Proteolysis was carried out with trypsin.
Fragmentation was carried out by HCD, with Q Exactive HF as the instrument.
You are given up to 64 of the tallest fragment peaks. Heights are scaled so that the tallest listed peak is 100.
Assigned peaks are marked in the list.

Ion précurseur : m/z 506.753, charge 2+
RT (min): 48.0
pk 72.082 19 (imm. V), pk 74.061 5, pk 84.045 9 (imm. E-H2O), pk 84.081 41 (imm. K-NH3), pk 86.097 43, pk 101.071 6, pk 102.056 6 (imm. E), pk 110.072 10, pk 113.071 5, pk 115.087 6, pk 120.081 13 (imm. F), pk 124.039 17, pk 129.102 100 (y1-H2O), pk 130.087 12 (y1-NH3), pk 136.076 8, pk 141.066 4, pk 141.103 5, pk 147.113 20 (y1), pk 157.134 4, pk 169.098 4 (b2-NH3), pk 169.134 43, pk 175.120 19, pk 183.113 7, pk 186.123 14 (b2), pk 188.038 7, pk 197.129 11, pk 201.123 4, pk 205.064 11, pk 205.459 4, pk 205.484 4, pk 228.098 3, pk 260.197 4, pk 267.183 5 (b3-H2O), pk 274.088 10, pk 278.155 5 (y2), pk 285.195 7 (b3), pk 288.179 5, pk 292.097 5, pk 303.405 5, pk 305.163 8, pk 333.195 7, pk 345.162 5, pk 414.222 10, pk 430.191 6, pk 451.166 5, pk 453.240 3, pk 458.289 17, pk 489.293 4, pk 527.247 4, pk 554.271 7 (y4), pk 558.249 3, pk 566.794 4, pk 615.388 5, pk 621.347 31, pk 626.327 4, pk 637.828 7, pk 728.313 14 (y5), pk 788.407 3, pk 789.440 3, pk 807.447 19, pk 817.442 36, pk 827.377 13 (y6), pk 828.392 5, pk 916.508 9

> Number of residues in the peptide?
8 amino acid residues.

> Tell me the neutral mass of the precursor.
The calculation (m/z − 1.00728) × 2 returns 1011.491 Da.

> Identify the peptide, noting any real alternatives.
GKVC(pam)FEMK, probability 99%

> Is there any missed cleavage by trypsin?
1, on the C-terminal side of K2.